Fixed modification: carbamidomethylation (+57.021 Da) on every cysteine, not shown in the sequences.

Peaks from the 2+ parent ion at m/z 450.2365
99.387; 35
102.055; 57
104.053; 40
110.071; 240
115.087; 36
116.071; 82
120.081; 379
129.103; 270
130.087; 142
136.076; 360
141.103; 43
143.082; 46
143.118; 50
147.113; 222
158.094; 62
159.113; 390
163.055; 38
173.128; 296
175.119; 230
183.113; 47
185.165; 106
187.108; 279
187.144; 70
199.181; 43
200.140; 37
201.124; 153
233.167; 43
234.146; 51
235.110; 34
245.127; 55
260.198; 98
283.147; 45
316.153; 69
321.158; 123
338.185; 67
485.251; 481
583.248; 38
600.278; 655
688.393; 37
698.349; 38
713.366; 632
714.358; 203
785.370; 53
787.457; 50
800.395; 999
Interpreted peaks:
- 175.119: y1
- 338.185: y2
- 485.251: y3
- 600.278: y4
- 713.366: y5
- 800.395: y6
- 187.108: b2
- 158.094: y1-NH3
- 321.158: y2-NH3
- 583.248: y4-NH3
- 159.113: a2
- 173.128: internal SI-CO
- 183.113: internal SI-H2O
- 201.124: internal SI
- 316.153: internal SID
- 120.081: immonium F
- 136.076: immonium Y
Proposed sequence: VSIDFYR [high, 99%]
Molecular formula: C42H62N10O12 | Calculated monoisotopic mass: 898.4549 Da | Bond coverage: 6 of 6 | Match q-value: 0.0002 | Measured neutral mass: 898.458 Da

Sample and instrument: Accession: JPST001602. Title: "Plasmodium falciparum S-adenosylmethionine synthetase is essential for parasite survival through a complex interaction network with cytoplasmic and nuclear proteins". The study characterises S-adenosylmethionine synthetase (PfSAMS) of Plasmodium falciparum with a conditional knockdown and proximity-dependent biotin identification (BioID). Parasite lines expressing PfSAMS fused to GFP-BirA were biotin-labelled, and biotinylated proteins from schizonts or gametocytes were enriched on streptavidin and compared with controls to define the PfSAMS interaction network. Conditions of this sample: organism: Plasmodium falciparum; strain: NF54; extract: streptavidin pull-down of biotinylated proteins; method: nanoLC-MS/MS Orbitrap Exploris 480 DDA positive mode. Digest: trypsin. Fragmentation: HCD.